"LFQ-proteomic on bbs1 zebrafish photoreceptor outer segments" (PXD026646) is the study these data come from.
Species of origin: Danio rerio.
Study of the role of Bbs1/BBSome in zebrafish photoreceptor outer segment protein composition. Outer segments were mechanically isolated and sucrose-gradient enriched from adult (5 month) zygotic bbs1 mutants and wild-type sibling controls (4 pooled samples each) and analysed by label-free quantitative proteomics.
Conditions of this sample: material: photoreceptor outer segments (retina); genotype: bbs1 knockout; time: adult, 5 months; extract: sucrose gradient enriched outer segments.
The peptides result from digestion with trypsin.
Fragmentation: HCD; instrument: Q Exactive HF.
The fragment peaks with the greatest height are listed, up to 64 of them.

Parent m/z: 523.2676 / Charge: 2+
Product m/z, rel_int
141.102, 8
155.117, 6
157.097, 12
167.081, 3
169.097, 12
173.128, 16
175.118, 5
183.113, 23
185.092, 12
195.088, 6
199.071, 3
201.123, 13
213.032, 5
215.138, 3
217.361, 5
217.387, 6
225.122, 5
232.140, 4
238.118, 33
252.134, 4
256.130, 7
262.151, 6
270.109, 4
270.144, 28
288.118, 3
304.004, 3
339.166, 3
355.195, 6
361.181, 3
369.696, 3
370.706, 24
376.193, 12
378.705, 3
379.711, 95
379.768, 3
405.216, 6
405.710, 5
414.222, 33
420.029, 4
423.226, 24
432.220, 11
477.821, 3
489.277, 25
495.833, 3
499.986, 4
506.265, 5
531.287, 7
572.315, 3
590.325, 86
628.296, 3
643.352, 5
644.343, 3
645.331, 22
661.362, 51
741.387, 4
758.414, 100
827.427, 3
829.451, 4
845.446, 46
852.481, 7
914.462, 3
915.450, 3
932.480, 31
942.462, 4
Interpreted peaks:
  175.118 y_1+ +R
  232.140 y_2+ +G
  361.181 y_3+ +E
  432.220 y_4+ +A
  531.287 y_5+ +V
  645.331 y_6+ +N
  758.414 y_7+ +I
  379.711 y_7++
  829.451 y_8+ +A
  288.118 b_3+ +ESA
  741.387 y_7-NH3+
  370.706 y_7-H2O++
  199.071 b_2-H2O+
  270.109 b_3-H2O+
Proposed peptide: ESAINVAEGR
Match confidence: very strong
Modified residues: none | Elemental formula: C42H72N14O17 | Theoretical neutral mass: 1044.5200 Da | Precursor mass error: +0.6 ppm | Taxon: Danio rerio
Probably mixed in: LSSPATLNSR, charge 2, m/z 523.29; its peaks: b_2+ 201.123, y_2+ 262.151, y_3+ 376.193, y_4+ 489.277, y_5+ 590.325, y_6+ 661.362, y_8+ 845.446, y_9+ 932.480